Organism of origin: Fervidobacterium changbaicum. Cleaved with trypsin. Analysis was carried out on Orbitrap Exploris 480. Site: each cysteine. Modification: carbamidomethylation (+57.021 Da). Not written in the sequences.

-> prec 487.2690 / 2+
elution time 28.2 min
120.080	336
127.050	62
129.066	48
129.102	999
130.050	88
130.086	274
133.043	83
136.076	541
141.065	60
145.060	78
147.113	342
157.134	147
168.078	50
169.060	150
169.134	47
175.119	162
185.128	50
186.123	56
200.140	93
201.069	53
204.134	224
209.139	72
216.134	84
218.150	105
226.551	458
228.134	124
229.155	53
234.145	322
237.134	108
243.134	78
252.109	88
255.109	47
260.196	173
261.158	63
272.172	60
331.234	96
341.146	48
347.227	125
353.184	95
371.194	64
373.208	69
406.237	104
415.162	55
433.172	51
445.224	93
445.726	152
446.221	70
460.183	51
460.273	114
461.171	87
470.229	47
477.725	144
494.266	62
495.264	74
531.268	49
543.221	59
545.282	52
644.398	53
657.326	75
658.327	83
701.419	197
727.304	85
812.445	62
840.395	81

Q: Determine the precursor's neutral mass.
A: Applying (m/z − 1.00728) × 2 yields 972.523 Da.

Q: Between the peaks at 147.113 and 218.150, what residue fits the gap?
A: The distance between the peaks is 71.037, which fits the residue mass of alanine (A), 71.037.

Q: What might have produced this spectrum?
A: GSQGAIELAK - almost certain, 99%

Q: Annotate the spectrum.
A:
127.050: b2-H2O
129.102: y1-H2O
130.086: y1-NH3
145.060: b2
147.113: y1
200.140: y2-H2O
218.150: y2
255.109: b3-H2O
331.234: y3
406.237: y8-H2O++
460.273: y4
644.398: y6
701.419: y7
812.445: y8-NH3

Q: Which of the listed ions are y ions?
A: y1, y2, y3, y4, y6 and y7.

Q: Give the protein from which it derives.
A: Formate--tetrahydrofolate ligase (fhs, A0ABX5QRS8), residues 411 to 420.

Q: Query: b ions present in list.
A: b2.